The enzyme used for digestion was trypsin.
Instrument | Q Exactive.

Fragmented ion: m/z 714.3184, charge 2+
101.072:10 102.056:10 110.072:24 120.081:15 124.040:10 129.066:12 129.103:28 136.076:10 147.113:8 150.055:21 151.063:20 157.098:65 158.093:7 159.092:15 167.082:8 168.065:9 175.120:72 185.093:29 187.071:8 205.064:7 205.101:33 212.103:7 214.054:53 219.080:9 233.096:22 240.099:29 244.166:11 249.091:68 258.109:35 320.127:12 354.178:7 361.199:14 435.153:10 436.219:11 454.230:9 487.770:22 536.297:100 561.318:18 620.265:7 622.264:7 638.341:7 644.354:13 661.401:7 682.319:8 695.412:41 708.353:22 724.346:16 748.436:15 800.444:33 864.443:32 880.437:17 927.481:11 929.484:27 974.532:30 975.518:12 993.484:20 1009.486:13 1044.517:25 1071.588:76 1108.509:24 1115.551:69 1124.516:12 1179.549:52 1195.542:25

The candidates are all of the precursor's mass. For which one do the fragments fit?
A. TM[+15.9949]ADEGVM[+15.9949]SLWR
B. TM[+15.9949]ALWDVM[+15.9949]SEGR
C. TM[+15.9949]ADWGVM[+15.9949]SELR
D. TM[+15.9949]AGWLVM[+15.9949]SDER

A fits best. Matched ions (b and y): 11 for A, 5 for B, 7 for C and 5 for D.

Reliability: 0.99
Annotated peaks:
175.12  y1
1115.55  y10-CH4SO
249.09  b2
1179.55  y10
800.44  y7-CH4SO
864.44  y7
185.09  b2-CH4SO
929.48  y8-CH4SO
1044.52  y9-CH4SO
1108.51  y9
708.35  y5
993.48  y8
561.32  y4
159.09  imm W
361.20  y2
644.35  y5-CH4SO
320.13  b3
102.06  imm E
435.15  b4
682.32  parent-CH4SO^2
158.09  y1-NH3